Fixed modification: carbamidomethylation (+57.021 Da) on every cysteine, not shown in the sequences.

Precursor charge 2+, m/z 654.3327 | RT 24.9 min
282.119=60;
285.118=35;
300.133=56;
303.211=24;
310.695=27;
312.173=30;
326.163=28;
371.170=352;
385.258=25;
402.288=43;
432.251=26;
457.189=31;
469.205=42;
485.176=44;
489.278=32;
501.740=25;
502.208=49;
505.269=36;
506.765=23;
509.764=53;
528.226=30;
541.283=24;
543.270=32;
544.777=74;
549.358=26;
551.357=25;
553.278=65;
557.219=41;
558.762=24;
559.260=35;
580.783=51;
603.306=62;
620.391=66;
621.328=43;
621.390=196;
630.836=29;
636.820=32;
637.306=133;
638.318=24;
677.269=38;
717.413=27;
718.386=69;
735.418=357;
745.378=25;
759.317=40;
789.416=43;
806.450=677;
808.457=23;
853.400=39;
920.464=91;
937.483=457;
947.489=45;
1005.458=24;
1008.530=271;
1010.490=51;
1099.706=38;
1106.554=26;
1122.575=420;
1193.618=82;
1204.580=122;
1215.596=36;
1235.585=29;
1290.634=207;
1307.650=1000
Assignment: NANAMADAFVKR
Conf.: 99%
Mods: none
Precursor error: +4.3 ppm
Backbone bonds with an ion: 10 of 11
Protein: Serine hydroxymethyltransferase (glyA, A5FEF4)
Location: 300-311
Protein's organism: Flavobacterium johnsoniae
Observed mass: 1306.651 Da
Order not fixed by the main ion series: K11-R12
Assignments: b3-H2O at 282.119, b3 at 300.133, y2 at 303.211, b4 at 371.170, y3-NH3 at 385.258, y3 at 402.288, b5-NH3 at 485.176, b5 at 502.208, y4 at 549.358, y10-NH3^2 at 553.278, b11-NH3^2 at 558.762, y5 at 620.391, y6-H2O at 717.413, y6-NH3 at 718.386, y6 at 735.418, b8 at 759.317, y7-NH3 at 789.416, y7 at 806.450, y8-NH3 at 920.464, y8 at 937.483, b10 at 1005.458, y9 at 1008.530, y10 at 1122.575, y11 at 1193.618

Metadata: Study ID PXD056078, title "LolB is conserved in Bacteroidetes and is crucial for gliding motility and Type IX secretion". The biological source of the sample is Flavobacterium johnsoniae. The peptides result from digestion with trypsin. The spectra were recorded on timsTOF Pro.